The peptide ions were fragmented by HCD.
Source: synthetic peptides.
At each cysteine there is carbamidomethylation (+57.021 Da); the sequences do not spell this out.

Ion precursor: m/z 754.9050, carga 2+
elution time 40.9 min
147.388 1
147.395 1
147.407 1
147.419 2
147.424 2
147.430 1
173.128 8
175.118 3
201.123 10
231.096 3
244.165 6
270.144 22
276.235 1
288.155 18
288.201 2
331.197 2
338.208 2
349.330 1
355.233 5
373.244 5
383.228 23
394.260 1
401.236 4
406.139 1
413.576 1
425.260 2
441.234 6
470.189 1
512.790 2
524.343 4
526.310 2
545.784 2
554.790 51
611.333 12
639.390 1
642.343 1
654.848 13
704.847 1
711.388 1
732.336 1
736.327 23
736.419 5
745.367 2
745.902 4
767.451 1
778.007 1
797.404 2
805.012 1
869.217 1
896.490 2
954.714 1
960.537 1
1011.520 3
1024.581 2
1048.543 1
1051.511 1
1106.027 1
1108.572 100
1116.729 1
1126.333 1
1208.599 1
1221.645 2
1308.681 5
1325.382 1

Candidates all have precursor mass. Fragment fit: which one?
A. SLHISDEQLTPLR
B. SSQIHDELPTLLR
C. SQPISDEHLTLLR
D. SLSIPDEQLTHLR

Choice D, SLSIPDEQLTHLR. b and y ions matched to peaks: 6 for A, 3 for B, 3 for C and 18 for D.

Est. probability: 99%
Fragment ions: 173.128 -> a(2)+, 175.118 -> y(1)+, 201.123 -> b(2)+, 270.144 -> b(3)-H2O+, 288.155 -> b(3)+, 288.201 -> y(2)+, 373.244 -> a(4)+, 383.228 -> b(4)-H2O+, 401.236 -> b(4)+, 425.260 -> y(3)+, 470.189 -> int. PDEQ, 526.310 -> y(4)+, 545.784 -> y(9)-H2O++, 554.790 -> y(9)++, 611.333 -> y(10)++, 639.390 -> y(5)+, 654.848 -> y(11)++, 711.388 -> y(12)++, 745.902 -> parent-H2O++, 767.451 -> y(6)+, 896.490 -> y(7)+, 1011.520 -> y(8)+, 1108.572 -> y(9)+, 1221.645 -> y(10)+, 1308.681 -> y(11)+